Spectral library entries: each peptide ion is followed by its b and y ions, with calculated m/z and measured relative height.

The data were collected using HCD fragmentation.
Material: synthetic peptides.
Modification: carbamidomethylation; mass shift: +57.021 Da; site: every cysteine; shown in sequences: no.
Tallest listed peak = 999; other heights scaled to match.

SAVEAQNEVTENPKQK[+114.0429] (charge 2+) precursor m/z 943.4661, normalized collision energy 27
<peaks>
159.076 80 = b2
258.145 240 = b3
261.156 250 = y1
387.187 220 = b4
389.214 150 = y2
458.225 190 = b5
517.309 110 = y3
586.283 110 = b6
614.362 999 = y4
700.326 80 = b7
714.857 30 = y11^2
728.405 440 = y5
750.376 140 = y12^2
814.897 190 = y13^2
829.369 240 = b8
857.448 210 = y6
864.432 140 = y14^2
928.437 170 = b9
958.495 759 = y7
1029.485 50 = b10
1057.564 450 = y8
1158.527 70 = b11
1186.606 230 = y9
1272.570 100 = b12
1300.649 480 = y10
1428.708 240 = y11
1499.745 250 = y12
1625.777 40 = b15
1628.787 50 = y13
</peaks>

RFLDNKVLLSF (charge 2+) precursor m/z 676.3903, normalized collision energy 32
<peaks>
166.086 380 = y1
253.118 820 = y2
304.177 71 = b2
366.202 107 = y3
387.716 190 = b6^2
417.261 285 = b3
437.251 809 = b7^2
479.286 36 = y4
493.793 999 = b8^2
532.288 963 = b4
550.335 309 = b9^2
593.851 166 = b10^2
646.331 511 = b5
774.426 904 = b6
820.493 36 = y7
873.494 606 = b7
986.578 511 = b8
1099.662 143 = b9
</peaks>

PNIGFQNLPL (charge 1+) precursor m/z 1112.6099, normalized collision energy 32
<peaks>
212.103 999 = b2
229.155 240 = y2
325.187 619 = b3
342.239 50 = y3
382.208 310 = b4
529.277 330 = b5
657.336 599 = b6
771.378 809 = b7
884.462 729 = b8
981.515 40 = b9
</peaks>

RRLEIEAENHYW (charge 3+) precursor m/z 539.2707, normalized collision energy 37
<peaks>
205.097 100 = y1
278.172 40 = b4^2
368.160 60 = y2
399.235 80 = b6^2
434.754 50 = b7^2
499.275 310 = b8^2
556.296 999 = b9^2
624.826 120 = b10^2
997.543 20 = b8
1111.585 50 = b9
</peaks>

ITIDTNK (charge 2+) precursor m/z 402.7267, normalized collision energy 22
<peaks>
215.139 440 = b2
261.156 20 = y2
295.661 30 = y5^2
346.185 30 = y6^2
362.203 80 = y3
477.230 180 = y4
590.314 999 = y5
691.362 749 = y6
</peaks>

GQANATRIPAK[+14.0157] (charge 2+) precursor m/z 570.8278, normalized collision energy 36
<peaks>
161.128 679 = y1
186.087 999 = b2
232.166 110 = y2
257.124 280 = b3
329.218 739 = y3
350.180 30 = b7^2
385.748 30 = y7^2
442.302 60 = y4
442.769 120 = y8^2
478.288 539 = y9^2
542.317 120 = y10^2
598.404 40 = y5
770.488 290 = y7
812.437 210 = b8
884.531 659 = y8
955.568 989 = y9
980.527 300 = b10
</peaks>

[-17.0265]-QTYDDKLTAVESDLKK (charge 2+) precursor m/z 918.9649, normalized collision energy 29
<peaks>
147.113 210 = y1
213.087 40 = b2
275.208 390 = y2
376.150 50 = b3
388.292 380 = y3
491.177 120 = b4
503.319 80 = y4
552.319 20 = y10^2
559.772 30 = b10^2
590.351 290 = y5
606.204 160 = b5
616.366 440 = y11^2
673.880 579 = y12^2
719.393 420 = y6
731.393 110 = y13^2
734.299 70 = b6
812.925 100 = y14^2
818.462 330 = y7
845.912 20 = b15^2
847.383 480 = b7
889.499 480 = y8
948.431 190 = b8
990.547 999 = y9
1019.468 130 = b9
1103.631 659 = y10
1118.536 150 = b10
1231.726 80 = y11
1247.579 70 = b11
1334.611 20 = b12
1346.753 60 = y12
1449.638 280 = b13
1461.780 20 = y13
1562.722 100 = b14
1690.817 50 = b15
</peaks>

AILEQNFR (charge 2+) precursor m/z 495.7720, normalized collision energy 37
<peaks>
175.119 160 = y1
185.128 350 = b2
298.213 30 = b3
322.187 80 = y2
436.230 110 = y3
564.289 509 = y4
693.331 639 = y5
806.416 999 = y6
919.500 10 = y7
</peaks>